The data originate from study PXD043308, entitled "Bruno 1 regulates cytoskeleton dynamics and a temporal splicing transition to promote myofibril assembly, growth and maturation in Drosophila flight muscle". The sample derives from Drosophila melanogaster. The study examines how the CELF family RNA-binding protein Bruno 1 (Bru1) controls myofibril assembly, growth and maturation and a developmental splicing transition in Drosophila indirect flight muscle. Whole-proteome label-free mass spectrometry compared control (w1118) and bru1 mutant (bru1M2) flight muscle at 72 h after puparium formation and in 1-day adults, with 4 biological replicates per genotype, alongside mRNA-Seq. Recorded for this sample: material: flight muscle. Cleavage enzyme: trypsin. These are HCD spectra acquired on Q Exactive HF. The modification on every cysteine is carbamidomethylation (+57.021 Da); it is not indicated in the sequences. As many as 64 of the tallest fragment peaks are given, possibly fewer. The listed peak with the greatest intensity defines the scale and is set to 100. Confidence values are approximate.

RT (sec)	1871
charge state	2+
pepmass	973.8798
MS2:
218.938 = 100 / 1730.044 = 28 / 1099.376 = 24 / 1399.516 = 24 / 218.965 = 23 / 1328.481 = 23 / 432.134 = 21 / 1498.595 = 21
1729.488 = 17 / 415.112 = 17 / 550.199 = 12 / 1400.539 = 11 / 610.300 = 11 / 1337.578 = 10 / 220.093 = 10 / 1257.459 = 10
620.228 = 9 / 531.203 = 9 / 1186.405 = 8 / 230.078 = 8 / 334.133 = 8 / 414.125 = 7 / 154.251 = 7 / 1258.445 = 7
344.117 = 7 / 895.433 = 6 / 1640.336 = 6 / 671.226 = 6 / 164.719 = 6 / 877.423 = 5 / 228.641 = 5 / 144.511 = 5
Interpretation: HSNGCDENNASAAAVDNNS
Confidence: 0.99
Next best: n/a
Chemical formula: C72H111N27O35S
Calculated monoisotopic mass: 1945.7457 Da
Error: -0.3 ppm
Intensity explained: 40%
Source protein: Protein dpy-30 homolog (Dpy-30L1, Q9VKQ9)
Location: 116-134
Protein's organism: Drosophila melanogaster
Fragment matches:
y2 220.093
y3 334.133
internal-DNN 344.117
y4-NH3 432.134
y5-NH3 531.203
b10 2+ 550.199
b12-H2O 2+ 620.228
b6 671.226
b10 1099.376
b11 1186.405
b12 1257.459
b13 1328.481
b14 1399.516
b15 1498.595